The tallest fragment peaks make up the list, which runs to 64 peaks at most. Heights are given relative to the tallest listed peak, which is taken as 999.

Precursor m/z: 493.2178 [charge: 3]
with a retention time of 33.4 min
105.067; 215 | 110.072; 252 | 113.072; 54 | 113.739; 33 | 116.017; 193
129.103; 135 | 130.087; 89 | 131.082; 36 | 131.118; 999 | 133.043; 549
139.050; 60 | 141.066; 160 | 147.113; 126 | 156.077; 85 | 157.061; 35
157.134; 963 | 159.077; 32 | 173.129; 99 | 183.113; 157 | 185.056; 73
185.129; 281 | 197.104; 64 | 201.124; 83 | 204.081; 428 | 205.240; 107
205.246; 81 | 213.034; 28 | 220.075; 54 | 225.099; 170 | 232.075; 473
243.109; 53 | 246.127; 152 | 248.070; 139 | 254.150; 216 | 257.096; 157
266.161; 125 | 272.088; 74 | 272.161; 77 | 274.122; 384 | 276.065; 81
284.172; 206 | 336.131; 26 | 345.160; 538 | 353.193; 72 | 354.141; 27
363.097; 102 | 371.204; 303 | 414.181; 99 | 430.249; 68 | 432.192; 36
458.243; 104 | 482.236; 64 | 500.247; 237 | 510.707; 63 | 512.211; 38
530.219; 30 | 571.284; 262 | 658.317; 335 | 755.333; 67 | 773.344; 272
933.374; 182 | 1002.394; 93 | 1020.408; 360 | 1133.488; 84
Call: LC(cam)ALSC(cam)DSAESHK
Probability: 0.99
Mods: carbamidomethylation on C2 and carbamidomethylation on C6
Chemical formula: C58H96N18O23S2
Calculated monoisotopic mass: 1476.6337 Da
Intensity explained: 50%
Observed mass: 1476.632 Da
What each peak is: 147.113 [y1] | 284.172 [y2] | 371.204 [y3] | 500.247 [y4] | 571.284 [y5] | 658.317 [y6] | 773.344 [y7] | 933.374 [y8] | 1020.408 [y9] | 510.707 [y9^2] | 1133.488 [y10] | 274.122 [b2] | 345.160 [b3] | 458.243 [b4] | 129.103 [y1-H2O] | 130.087 [y1-NH3] | 266.161 [y2-H2O] | 353.193 [y3-H2O] | 482.236 [y4-H2O] | 755.333 [y7-H2O] | 1002.394 [y9-H2O] | 246.127 [a2] | 430.249 [a4] | 254.150 [internal ALS-H2O] | 272.161 [internal ALS] | 336.131 [internal ESH-H2O] | 354.141 [internal ESH] | 363.097 [internal SC(cam)D] | 432.192 [internal C(cam)ALS] | 110.072 [immonium H] | 133.043 [immonium C(cam)]

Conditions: Protease: trypsin. Instrument of acquisition: Q Exactive.